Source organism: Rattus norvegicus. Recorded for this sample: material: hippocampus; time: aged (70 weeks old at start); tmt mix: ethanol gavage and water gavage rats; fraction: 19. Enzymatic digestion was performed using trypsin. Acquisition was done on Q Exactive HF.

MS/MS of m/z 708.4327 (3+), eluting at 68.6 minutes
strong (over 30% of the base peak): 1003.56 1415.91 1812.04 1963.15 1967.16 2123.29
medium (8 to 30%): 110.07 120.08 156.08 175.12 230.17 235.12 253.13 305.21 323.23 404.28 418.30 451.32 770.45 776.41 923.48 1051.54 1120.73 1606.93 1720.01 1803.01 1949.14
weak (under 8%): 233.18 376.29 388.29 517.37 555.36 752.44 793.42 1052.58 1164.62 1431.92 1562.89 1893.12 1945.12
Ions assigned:
y1 +R: 175.12
y6: 793.42
y8 +PI: 1003.56
y11 +NGK(+304.21): 1606.93
y12 +I: 1720.01
b1 +(+304.21)-V: 404.28
b2 +I: 517.37
b5 +NGK(+304.21): 1120.73
b8 +PIT: 1431.92
a1: 376.29
precursor: 2123.29
F immonium: 120.08
whole tag: 305.21
Best match: (+304.21)-VINGK(+304.21)PITIFQER 0.99
Precursor mass error: +0.1 ppm
Explained intensity: 30%
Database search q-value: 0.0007
Observed mass: 2122.276 Da
Stretches of unproven order: N3-K5, P6-I7, I9-E12